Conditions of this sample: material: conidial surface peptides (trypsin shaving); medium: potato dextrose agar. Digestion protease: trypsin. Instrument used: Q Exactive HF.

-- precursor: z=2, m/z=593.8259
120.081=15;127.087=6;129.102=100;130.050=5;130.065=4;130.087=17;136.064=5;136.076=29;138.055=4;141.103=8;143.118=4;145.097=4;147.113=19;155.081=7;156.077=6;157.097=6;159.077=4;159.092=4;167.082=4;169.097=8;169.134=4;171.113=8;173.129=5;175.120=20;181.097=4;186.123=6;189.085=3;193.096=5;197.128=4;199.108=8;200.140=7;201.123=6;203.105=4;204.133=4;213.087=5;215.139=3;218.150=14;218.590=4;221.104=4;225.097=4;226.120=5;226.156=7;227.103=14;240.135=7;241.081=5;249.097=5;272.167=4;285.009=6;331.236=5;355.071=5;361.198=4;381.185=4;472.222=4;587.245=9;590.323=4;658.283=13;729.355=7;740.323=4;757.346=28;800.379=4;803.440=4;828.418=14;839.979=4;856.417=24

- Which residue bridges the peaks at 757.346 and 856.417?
  The distance between the peaks is 99.071, which fits the residue mass of valine (V), 99.068.

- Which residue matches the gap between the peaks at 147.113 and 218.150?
  The spacing of 71.037 matches alanine (A), whose residue mass is 71.037.

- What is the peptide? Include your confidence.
  1. RAEDDAVVIAK [0.99]

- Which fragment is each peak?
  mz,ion
129.10,y1-H2O
130.09,y1-NH3
147.11,y1
200.14,y2-H2O
201.12,y2-NH3
218.15,y2
331.24,y3
472.22,b4
587.25,b5
658.28,b6
729.36,a7
740.32,b7-NH3
757.35,b7
828.42,a8
856.42,b8